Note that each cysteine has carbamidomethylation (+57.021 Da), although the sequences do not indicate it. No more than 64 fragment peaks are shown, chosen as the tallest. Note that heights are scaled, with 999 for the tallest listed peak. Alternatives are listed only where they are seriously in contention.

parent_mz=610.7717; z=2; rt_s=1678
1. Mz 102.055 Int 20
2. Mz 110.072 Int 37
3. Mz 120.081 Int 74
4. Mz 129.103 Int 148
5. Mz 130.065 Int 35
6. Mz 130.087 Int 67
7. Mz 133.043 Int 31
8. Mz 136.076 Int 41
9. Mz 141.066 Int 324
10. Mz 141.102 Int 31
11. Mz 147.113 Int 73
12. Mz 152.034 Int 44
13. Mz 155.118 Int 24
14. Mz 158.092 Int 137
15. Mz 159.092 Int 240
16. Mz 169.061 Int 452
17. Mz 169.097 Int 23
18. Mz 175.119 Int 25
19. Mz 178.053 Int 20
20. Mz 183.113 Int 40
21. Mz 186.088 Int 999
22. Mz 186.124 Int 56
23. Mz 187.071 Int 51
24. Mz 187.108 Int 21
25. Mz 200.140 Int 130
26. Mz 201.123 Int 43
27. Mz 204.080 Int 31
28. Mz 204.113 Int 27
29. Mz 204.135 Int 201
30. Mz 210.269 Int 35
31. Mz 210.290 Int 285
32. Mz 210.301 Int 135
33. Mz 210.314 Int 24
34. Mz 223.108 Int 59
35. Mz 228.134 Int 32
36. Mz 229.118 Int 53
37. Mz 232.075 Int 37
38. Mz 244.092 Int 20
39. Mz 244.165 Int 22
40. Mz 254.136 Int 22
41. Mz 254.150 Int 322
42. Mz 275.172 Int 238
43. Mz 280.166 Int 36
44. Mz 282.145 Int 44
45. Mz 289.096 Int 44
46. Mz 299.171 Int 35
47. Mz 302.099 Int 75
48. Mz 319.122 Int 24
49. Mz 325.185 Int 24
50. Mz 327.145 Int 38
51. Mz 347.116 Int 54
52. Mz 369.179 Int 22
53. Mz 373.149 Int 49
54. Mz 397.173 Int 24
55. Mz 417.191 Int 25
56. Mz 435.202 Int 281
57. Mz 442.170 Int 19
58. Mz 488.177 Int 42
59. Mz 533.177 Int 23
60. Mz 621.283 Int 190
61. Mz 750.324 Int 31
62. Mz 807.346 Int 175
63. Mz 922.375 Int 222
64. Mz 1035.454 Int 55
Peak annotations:
ion	m/z
y1 +K	147.11
y2 +G	204.14
y3 +A	275.17
y4 +C	435.20
y5 +W	621.28
y6 +E	750.32
y7 +G	807.35
y8 +D	922.38
y9 +I	1035.45
b2 +AN	186.09
b3 +I	299.17
y1-H2O	129.10
y1-NH3	130.09
y2-H2O	186.12
y2-NH3	187.11
y4-H2O	417.19
b2-NH3	169.06
b3-NH3	282.15
b4-NH3	397.17
a2	158.09
internal GE	187.07
internal NI-CO	200.14
internal ID-CO	201.12
internal CA-CO	204.08
internal NI	228.13
internal ID	229.12
internal CA	232.08
internal CAG	289.10
internal DGE	302.10
internal WC-CO	319.12
internal WC	347.12
internal GEW	373.15
internal DGEW	488.18
immonium E	102.06
immonium C(cam)	133.04
immonium W	159.09
Ranking:
1. ANIDGEWCAGK (high, 99%)
Explained intensity: 71%; Backbone bonds with an ion: 9 of 10; Precursor neutral mass: 1219.529 Da

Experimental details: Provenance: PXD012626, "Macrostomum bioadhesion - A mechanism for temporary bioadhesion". The sample under study is from Macrostomum lignano. Sample details: strain: DV1. Proteolysis was carried out with trypsin. The instrument was Q Exactive, and the fragmentation method was HCD.